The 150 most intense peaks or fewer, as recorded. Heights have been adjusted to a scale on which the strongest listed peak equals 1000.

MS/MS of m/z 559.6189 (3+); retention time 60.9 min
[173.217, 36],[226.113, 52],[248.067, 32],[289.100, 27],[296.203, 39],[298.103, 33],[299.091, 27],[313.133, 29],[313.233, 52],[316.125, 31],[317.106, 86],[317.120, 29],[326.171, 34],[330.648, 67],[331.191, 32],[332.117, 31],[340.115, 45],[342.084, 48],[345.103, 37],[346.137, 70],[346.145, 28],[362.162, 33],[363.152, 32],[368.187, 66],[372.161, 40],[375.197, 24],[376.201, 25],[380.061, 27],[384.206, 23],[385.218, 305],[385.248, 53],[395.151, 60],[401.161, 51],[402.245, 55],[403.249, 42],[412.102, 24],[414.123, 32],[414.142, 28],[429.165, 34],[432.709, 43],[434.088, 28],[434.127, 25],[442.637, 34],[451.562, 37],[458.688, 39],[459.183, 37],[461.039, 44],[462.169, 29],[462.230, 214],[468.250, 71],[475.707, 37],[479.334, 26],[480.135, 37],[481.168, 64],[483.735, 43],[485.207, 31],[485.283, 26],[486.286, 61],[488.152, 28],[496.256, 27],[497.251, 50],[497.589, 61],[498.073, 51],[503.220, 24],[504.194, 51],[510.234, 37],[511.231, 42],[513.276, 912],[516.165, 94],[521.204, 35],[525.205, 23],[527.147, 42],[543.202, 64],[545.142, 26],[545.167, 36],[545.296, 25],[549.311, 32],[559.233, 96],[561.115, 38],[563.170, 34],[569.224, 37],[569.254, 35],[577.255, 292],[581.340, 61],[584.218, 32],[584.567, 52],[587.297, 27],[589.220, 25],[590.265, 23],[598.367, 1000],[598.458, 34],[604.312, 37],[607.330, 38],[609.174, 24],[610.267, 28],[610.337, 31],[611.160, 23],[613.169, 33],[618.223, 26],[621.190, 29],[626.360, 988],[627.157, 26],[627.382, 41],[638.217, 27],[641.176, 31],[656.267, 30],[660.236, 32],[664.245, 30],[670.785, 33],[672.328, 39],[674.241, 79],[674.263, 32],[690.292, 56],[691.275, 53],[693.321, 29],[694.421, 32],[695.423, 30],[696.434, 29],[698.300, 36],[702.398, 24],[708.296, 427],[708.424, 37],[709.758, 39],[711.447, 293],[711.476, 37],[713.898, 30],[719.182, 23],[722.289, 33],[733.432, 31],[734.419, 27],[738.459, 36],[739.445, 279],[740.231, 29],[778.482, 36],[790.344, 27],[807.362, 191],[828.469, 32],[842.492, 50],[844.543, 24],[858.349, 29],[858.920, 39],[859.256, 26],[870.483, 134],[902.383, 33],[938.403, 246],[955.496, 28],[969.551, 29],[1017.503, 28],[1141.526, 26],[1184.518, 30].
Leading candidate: RIDQLIMVMDSNNK 99%
Formula: C69H121N21O23S2
Theoretical neutral mass: 1675.8386 Da
Mass error: -2.2 ppm
Backbone bonds with an ion: 9 of 13
Protein: DBH-like monooxygenase protein 2 homolog (LOC113120504, A0A6P6RLI1)
Position in protein: 518-531
Stretches of unproven order: R1-D3, N12-K14
Fragment ions:
y3	375.197
y4	462.230
y5	577.255
y6	708.296
y7	807.362
y8	938.403
b3	385.218
b4	513.276
b5	626.360
b6	739.445
b7	870.483
b8	969.551
b8++	485.283
y6-H2O	690.292
y6-NH3	691.275
y6-NH3++	346.137
y7-NH3	790.344
a5	598.367
a6	711.447
a7	842.492
internal SNN	316.125
internal DSN	317.106

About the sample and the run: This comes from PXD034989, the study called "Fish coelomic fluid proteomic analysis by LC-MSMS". Proteolytic enzyme: trypsin. The instrument was timsTOF Pro.